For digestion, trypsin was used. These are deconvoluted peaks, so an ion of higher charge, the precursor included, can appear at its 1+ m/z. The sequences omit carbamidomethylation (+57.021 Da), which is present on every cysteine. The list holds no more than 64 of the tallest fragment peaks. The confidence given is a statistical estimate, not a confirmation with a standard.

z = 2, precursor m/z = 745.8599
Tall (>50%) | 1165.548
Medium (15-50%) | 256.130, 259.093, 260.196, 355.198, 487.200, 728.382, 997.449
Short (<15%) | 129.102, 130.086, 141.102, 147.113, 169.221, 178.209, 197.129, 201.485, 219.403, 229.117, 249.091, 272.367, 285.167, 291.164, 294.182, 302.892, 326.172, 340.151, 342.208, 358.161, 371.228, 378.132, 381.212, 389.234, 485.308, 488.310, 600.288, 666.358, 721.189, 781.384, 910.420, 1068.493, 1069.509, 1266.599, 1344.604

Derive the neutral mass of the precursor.
M = (m/z − 1.00728) × 2 = 1489.705 Da.

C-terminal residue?
K, lysine.

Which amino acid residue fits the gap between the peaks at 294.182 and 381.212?
A gap of 87.030 fits serine (S), residue mass 87.032.

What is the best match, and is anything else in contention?
(-17.03)-QITPASEDRESFK
Certainty: firm, 99%
Other possibilities: none

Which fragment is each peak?
y1 +K 147.113
y2 +F 294.182
y3 +S 381.212
y5 +RE 666.358
y6 +D 781.384
y7 +E 910.420
y8 +S 997.449
y9 +A 1068.493
y10 +P 1165.548
y11 +T 1266.599
b3 +(-17.03)-QIT 326.172
b12 1344.604
y1-H2O 129.102
y1-NH3 130.086
a2 197.129
internal PAS 256.130

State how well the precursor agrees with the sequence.
Computed m/z 745.8597, giving +0.2 ppm error.

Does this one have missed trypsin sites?
1 altogether: after R9.

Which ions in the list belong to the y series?
y1, y2, y3, y5, y6, y7, y8, y9, y10 and y11.

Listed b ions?
b3 and b12.